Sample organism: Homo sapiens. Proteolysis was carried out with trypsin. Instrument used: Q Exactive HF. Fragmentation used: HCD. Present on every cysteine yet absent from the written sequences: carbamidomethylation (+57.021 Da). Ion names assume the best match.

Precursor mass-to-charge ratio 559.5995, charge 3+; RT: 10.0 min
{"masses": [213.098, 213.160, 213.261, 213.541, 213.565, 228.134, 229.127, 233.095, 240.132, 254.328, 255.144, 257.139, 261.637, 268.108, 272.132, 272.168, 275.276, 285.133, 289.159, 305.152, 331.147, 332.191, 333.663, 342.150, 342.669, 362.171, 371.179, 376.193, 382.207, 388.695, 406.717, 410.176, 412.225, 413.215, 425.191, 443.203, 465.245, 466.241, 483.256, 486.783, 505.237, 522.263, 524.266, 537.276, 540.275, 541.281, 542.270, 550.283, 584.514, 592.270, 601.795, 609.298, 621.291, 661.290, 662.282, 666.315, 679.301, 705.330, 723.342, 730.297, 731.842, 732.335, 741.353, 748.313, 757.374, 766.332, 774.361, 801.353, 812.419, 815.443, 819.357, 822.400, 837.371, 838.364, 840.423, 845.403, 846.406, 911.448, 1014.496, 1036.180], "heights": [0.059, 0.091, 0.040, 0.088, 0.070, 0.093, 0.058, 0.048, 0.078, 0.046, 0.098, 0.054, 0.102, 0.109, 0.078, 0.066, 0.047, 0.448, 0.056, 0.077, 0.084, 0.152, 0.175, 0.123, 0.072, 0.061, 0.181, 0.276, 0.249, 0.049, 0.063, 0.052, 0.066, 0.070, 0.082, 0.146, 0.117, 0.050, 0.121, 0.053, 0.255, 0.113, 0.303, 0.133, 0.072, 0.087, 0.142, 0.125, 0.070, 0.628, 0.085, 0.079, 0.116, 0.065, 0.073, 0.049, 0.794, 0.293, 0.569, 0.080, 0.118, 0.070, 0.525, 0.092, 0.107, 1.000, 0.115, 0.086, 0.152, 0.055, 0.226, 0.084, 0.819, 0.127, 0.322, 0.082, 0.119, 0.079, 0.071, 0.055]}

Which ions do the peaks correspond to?
289.159 y2 +NR | 376.193 y3 +S | 505.237 y4 +E | 592.270 y5 +S | 679.301 y6 +S | 766.332 y7 +S | 837.371 y8 +A | 382.207 b4 | 483.256 b5 +T | 540.275 b6 +G | 342.669 b8++ +SG | 741.353 b9 +G | 371.179 b9++ | 840.423 b10 +V | 911.448 b11 +A | 272.132 y2-NH3 | 661.290 y6-H2O | 662.282 y6-NH3 | 331.147 y6-H2O++ | 748.313 y7-H2O | 819.357 y8-H2O | 465.245 b5-H2O | 522.263 b6-H2O | 261.637 b6-H2O++ | 609.298 b7-H2O | 305.152 b7-H2O++ | 666.315 b8-H2O | 333.663 b8-H2O++ | 723.342 b9-H2O | 362.171 b9-H2O++ | 822.400 b10-H2O | 228.134 internal-GK[Acetyl]

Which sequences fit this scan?
PGGK[Acetyl]TGSGGVASSSESNR
Confidence: almost certain

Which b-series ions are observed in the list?
b4, b5, b6, b8, b9, b10 and b11.